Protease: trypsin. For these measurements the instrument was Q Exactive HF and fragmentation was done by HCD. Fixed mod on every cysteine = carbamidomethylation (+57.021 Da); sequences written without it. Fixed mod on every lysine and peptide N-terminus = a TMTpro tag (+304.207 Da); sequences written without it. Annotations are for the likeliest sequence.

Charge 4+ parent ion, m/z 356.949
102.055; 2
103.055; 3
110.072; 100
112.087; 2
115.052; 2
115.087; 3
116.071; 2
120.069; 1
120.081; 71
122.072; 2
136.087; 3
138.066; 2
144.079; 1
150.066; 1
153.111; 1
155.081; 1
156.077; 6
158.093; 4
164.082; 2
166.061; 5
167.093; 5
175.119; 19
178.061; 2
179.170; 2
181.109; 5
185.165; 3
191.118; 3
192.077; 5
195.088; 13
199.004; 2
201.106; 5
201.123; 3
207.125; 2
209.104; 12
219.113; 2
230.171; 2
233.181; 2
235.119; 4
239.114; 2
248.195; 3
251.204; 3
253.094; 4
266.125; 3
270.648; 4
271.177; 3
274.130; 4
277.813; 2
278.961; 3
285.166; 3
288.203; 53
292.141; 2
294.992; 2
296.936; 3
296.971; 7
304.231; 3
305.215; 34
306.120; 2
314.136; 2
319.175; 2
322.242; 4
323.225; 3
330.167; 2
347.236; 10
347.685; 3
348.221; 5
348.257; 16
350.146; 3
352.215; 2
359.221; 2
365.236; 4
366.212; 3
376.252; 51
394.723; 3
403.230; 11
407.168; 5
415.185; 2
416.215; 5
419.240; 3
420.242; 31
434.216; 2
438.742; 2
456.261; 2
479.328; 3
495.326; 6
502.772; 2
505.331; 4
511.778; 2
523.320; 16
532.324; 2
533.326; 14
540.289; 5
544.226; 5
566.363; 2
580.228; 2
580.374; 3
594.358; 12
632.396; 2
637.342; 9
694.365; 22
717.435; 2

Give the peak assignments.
{"175.119": "y1 +R", "288.203": "y2 +L", "403.230": "y3 +D", "540.289": "y4 +H", "270.648": "y4++", "637.342": "y5 +P", "319.175": "y5++", "694.365": "y6 +G", "347.685": "y6++", "416.215": "y7++ +H", "277.813": "y7+++", "376.252": "b1 +A", "523.320": "b2 +F", "594.358": "b3 +A", "366.212": "b4++ +H", "394.723": "b5++ +G", "511.778": "b7++ +PH", "158.093": "y1-NH3", "271.177": "y2-NH3", "502.772": "b7-H2O++", "348.257": "a1", "495.326": "a2", "566.363": "a3", "155.081": "internal GP", "167.093": "internal HG-CO", "181.109": "internal AH-CO", "191.118": "internal FA-CO", "195.088": "internal HG", "207.125": "internal PH-CO", "209.104": "internal AH", "219.113": "internal FA", "235.119": "internal PH", "253.094": "internal HD", "266.125": "internal AHG", "292.141": "internal HGP", "350.146": "internal PHD", "407.168": "internal GPHD", "110.072": "imm. H", "112.087": "imm. R-NH3", "120.081": "imm. F", "305.215": "whole tag"}

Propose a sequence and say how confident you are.
AFAHGPHDLR (confidence 99%)